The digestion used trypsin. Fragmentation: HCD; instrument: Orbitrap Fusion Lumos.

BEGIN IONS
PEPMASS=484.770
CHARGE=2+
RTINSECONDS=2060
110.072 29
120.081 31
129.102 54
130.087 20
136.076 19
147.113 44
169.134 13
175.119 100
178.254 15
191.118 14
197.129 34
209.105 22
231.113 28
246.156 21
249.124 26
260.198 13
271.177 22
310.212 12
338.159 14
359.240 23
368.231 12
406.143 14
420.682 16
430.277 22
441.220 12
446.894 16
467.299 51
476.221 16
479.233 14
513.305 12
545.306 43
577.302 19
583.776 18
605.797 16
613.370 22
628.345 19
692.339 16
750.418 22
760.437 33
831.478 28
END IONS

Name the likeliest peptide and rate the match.
1) HAFPELVR - 98%

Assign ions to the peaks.
immonium H	110.07
immonium F	120.08
y1	175.12
b2	209.11
b3-H2O	338.16
y5	613.37
y6	760.44
y7	831.48
Likely also present: EFM[+15.9949]DALAR/2 at m/z 484.73, with y2 246.16, y3 359.24, y4 430.28, y5 545.31, y6 692.34